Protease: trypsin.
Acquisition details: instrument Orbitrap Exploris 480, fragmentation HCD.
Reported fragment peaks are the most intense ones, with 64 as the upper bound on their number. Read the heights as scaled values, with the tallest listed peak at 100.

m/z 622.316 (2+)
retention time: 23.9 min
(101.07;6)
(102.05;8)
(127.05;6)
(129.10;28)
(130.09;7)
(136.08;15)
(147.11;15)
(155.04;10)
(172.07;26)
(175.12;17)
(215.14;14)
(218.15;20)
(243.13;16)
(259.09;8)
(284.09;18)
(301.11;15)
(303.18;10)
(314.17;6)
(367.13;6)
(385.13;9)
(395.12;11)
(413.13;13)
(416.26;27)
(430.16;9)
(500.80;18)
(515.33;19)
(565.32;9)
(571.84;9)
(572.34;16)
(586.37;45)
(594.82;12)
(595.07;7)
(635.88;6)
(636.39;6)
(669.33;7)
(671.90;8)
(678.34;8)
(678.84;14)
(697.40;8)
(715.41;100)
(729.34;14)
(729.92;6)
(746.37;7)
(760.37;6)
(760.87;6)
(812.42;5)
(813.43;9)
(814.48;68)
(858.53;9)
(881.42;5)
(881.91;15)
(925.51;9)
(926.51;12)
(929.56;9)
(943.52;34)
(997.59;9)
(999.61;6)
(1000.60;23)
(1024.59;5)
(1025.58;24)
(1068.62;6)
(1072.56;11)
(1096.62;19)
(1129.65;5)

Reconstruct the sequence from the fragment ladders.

The precursor ion at m/z 622.316 carries charge 2+, so its neutral mass is 1242.617 Da.

Series: y; read from: C-terminus; start: water plus a proton (19.018):
y1 175.12: +156.10 = R
y2 303.18: +128.06 = Q
y3 416.26: +113.08 = L/I
y4 515.33: +99.07 = V
y5 586.37: +71.04 = A
y6 715.41: +129.04 = E
y7 814.48: +99.07 = V
y8 943.52: +129.04 = E
y9 1072.56: +129.04 = E
From: last y ion; to: whole peptide (MH+); difference: 171.06 = a gap, perhaps G + N

The b series is read from the N-terminus and starts from a proton (1.007):
b2 172.07: +171.06 = a gap, perhaps G + N
b3 301.11: +129.04 = E
b4 430.16: +129.05 = E

These steps get as far as [171.06 Da]EEVEAVLQR, leaving the gaps open. L is written for L/I.

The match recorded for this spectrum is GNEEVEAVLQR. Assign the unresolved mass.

GN accounts for the 171.06 gap (calc. 171.064).
Its calculated mass is 1242.620 Da, and the precursor gives 1242.617.

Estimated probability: 0.99
Marked peaks: immonium Q = 101.07 | immonium E = 102.05 | b2-NH3 = 155.04 | b2 = 172.07 | y1 = 175.12 | int. EE = 259.09 | b3-NH3 = 284.09 | b3 = 301.11 | y2 = 303.18 | b4-NH3 = 413.13 | y3 = 416.26 | b4 = 430.16 | y4 = 515.33 | y5 = 586.37 | y6-H2O = 697.40 | y6 = 715.41 | y7 = 814.48 | y8-H2O = 925.51 | y8 = 943.52 | y9 = 1072.56